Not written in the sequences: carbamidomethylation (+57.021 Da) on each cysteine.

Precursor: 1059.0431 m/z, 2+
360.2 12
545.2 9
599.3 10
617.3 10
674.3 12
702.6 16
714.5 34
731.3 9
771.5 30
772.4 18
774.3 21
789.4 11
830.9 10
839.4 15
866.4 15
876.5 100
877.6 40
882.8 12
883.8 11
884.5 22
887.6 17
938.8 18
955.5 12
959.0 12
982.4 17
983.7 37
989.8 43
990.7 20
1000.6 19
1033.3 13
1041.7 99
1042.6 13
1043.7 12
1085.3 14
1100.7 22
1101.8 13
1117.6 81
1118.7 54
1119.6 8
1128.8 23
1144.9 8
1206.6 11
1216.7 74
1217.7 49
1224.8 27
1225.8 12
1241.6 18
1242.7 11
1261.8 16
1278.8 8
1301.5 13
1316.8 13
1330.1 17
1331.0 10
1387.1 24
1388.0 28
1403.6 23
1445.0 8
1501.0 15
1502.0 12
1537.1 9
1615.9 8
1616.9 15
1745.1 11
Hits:
  QIMEDNGLVQISDEATLLK (99%)
Molecular formula: C90H153N23O33S; Precursor error: -0.3 ppm; Intensity explained: 56%; Backbone bonds with an ion: 12 of 18; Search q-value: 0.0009; Organism: Staphylococcus aureus; Observed mass: 2116.072 Da; Residues the ladder does not order: Q1-I2, G7-L8, A15-K19
Explained peaks: 545.2 (y5), 674.3 (y6 +E), 789.4 (y7 +D), 876.5 (y8 +S), 989.8 (y9 +I), 1117.6 (y10 +Q), 1216.7 (y11 +V), 1387.1 (y13 +GL), 1501.0 (y14 +N), 1615.9 (y15 +D), 1745.1 (y16 +E), 938.8 (y17^2+ +M), 617.3 (b5), 731.3 (b6 +N), 1000.6 (b9 +GLV), 1128.8 (b10 +Q), 1241.6 (b11 +I), 599.3 (b5-H2O), 714.5 (b6-NH3), 884.5 (b8-NH3), 771.5 (b7-NH3 or y7-H2O), 1100.7 (y10-NH3 or a10), 877.6 (y8 M+1), 990.7 (y9 M+1), 1118.7 (y10 M+1), 1217.7 (y11 M+1), 1242.7 (b11 M+1), 1502.0 (y14 M+1)

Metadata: Source organism: Staphylococcus aureus subsp. aureus str. Newman. Conditions of this sample: strain: Newman; material: cells; medium: chemically defined medium without methionine; treatment: methionine addition after methionine deprivation; dose: 10 mM methionine. Proteolytic enzyme: trypsin. The fragment scans are low resolution (about ±0.5 m/z).